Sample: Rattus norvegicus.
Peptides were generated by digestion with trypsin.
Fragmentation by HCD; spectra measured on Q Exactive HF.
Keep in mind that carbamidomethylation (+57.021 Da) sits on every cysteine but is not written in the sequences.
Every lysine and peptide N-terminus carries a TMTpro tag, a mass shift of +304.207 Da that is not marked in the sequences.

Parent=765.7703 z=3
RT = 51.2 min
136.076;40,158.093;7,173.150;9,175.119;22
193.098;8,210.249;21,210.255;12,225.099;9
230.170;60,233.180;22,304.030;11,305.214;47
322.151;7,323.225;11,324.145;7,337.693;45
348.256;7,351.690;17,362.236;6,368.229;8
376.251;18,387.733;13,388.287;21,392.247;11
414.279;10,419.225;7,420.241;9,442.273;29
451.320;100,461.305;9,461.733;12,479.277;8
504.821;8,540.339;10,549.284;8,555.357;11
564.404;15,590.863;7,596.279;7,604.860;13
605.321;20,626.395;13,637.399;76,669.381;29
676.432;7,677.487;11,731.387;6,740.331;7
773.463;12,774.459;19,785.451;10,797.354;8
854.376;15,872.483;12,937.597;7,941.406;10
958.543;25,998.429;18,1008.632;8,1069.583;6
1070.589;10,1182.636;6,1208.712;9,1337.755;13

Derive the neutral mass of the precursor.
Evaluating 3 × (m/z − 1.00728) gives 2294.289 Da.

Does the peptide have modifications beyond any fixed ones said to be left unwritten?
Negative.

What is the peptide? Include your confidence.
AKEAAEEPSHWK
Chance of being right: 0.99

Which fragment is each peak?
451.320 -> y1+, 637.399 -> y2+, 305.214 -> whole tag, 669.381 -> b7++, 958.543 -> y5+, 774.459 -> y3+, 376.251 -> b1+, 387.733 -> y3++, 604.860 -> b6++, 1337.755 -> b7+, 540.339 -> b5++, 1208.712 -> b6+, 504.821 -> b4++, 1008.632 -> b4+, 322.151 -> PSH internal, 348.256 -> a1+, 937.597 -> b3+, 1069.583 -> y6-H2O+

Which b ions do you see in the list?
b1, b3, b4, b5, b6 and b7.

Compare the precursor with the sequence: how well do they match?
Calculation gives m/z 765.7686, hence an error of +2.2 ppm.